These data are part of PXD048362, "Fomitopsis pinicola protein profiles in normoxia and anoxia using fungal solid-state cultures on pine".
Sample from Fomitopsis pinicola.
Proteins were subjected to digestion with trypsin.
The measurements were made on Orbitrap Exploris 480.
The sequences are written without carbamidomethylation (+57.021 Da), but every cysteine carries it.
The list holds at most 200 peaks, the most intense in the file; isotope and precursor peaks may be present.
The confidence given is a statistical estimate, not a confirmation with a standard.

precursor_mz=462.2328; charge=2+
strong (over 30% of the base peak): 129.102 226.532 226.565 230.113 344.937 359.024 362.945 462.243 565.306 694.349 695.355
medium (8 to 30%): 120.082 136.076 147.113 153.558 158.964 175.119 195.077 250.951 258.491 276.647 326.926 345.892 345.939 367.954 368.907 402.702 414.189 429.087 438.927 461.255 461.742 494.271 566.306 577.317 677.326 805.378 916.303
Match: TQEAATFR
Est. probability: 98%
Not ruled out: none close
Calculated monoisotopic mass: 922.4508 Da; Mass error: +0.2 ppm; Intensity explained: 31%; Bond coverage: 4 of 7; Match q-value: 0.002; Protein: AB hydrolase-1 domain-containing protein (FOMPIDRAFT_1170528, S8F3A6); Position in protein: 243-250; Observed mass: 922.451 Da; Order taken from the database: T1-Q2, A5-F7
Annotation: 120.082: immonium F | 175.119: y_1 | 230.113: b_2 | 402.702: y_7-H2O(2+) | 494.271: y_4 | 565.306: y_5 | 566.306: y_5+i | 677.326: y_6-NH3 | 694.349: y_6 | 695.355: y_6+i | 805.378: y_7-NH3